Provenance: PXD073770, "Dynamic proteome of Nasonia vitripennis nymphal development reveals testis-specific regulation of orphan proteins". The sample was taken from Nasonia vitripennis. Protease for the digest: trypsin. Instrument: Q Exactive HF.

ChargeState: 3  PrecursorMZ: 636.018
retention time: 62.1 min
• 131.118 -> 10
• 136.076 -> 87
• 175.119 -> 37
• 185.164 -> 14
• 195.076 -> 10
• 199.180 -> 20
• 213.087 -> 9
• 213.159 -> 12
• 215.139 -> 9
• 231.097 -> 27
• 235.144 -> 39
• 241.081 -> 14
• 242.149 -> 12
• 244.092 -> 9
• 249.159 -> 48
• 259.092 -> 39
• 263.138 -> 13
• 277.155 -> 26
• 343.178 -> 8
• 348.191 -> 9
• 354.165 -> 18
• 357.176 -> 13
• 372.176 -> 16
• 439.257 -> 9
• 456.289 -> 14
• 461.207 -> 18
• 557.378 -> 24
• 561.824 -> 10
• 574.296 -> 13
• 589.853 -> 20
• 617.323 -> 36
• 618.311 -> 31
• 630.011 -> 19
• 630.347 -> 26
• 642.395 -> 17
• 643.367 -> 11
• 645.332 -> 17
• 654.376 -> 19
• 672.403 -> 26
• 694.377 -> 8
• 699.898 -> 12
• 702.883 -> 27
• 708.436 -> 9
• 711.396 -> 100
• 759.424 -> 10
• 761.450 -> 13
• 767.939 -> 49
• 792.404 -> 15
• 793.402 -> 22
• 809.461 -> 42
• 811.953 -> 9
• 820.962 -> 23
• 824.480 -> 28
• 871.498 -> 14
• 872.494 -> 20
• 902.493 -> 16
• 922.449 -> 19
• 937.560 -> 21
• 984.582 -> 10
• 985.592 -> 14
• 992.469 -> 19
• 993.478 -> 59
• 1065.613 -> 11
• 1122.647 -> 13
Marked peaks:
* 175.119 = y1
* 557.378 = y5
* 672.403 = y6
* 809.461 = y7
* 937.560 = y8
* 1065.613 = y9
* 589.853 = y10++
* 654.376 = y11++
* 711.396 = y12++
* 767.939 = y13++
* 824.480 = y14++
* 259.092 = b2
* 372.176 = b3
* 702.883 = y12-NH3++
* 759.424 = y13-NH3++
* 241.081 = b2-H2O
* 354.165 = b3-H2O
* 231.097 = a2
* 630.011 = precursor-H2O+++
* 630.347 = precursor-NH3+++
* 185.164 = int. IV-CO
* 213.159 = int. IV
* 242.149 = int. LQ
* 244.092 = int. NE
* 357.176 = int. INE
Plausible peptides: {"EELINELQKHDGLIVR": "very high"}
Mods: none
Theoretical neutral mass: 1905.0320 Da
Matched intensity: 45%
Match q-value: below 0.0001
Source protein: D-3-phosphoglycerate dehydrogenase (100116297, A0A7M7G255)
Taxon: Nasonia vitripennis
Measured neutral mass: 1905.032 Da